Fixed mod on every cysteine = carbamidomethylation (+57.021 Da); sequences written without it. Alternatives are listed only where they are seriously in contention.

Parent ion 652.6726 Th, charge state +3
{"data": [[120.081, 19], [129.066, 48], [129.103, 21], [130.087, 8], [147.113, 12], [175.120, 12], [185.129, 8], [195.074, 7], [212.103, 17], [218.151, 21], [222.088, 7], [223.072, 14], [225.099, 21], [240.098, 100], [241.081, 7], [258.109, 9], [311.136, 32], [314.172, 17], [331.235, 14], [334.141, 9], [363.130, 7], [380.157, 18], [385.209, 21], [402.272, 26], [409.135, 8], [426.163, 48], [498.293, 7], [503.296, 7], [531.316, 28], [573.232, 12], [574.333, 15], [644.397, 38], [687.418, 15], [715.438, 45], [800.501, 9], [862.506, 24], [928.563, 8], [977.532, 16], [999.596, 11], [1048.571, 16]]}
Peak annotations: 175.12 y1; 503.30 y4; 574.33 y5; 687.42 y6; 800.50 y7; 928.56 y8; 999.60 y9; 225.10 b2
Proposed peptide: SHDTTSNTLAQLLAKAER 0.90
Modified residues: none
Calculated mass: 1955.0072 Da
Precursor error: -5.7 ppm
Bond coverage: 8 of 17
Source protein: Caveolae-associated protein 3 (CAVIN3, Q969G5)
Taxon: Homo sapiens
Observed mass: 1954.996 Da

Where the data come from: Organism: Homo sapiens. Experimental condition: material: nucleus pulposus cells; extract: co-immunoprecipitate, SDS-PAGE in-gel digest. enzyme=trypsin. The peptide ions were fragmented by HCD; the mass spectrometer was Q Exactive.